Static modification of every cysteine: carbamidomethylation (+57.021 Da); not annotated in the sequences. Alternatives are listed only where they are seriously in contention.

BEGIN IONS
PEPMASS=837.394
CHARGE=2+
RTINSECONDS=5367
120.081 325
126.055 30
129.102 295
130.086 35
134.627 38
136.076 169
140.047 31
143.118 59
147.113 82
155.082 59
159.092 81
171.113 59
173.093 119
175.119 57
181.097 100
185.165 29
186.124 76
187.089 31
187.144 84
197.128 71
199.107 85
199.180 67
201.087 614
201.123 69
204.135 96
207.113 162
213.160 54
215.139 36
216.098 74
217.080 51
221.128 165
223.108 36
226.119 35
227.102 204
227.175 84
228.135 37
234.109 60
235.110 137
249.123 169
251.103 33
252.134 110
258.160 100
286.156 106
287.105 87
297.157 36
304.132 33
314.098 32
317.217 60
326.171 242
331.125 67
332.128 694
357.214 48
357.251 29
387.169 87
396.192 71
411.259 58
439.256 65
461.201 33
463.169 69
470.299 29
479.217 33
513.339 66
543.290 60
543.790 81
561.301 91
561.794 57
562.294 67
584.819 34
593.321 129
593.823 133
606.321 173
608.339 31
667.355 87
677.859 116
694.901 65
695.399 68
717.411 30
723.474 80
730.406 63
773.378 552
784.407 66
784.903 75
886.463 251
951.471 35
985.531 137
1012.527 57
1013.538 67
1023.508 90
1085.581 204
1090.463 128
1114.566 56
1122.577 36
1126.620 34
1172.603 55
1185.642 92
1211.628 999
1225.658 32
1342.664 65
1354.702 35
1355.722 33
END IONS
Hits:
1. AEMMPEVLPDRSEVA, 0.99
Modified residues: none
Explained intensity: 40%
Cleavages seen: 8 of 14
From protein: Thypedin (NEMVEDRAFT_v1g238389, A7RHW3)
Location: 116-130
Neutral mass: 1672.773 Da
Termini: one end was not made by the enzyme
Explained peaks:
561.301: y5
773.378: y7
886.463: y8
985.531: y9
1114.566: y10
1211.628: y11
606.321: y11²⁺
1342.664: y12
201.087: b2
332.128: b3
463.169: b4
171.113: y2-H2O
543.290: y5-H2O
173.093: a2
304.132: a3
326.171: internal PEV
439.256: internal PEVL

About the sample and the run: Organism(s): Nematostella vectensis. The proteins had been digested by trypsin. Acquired on Q Exactive with HCD.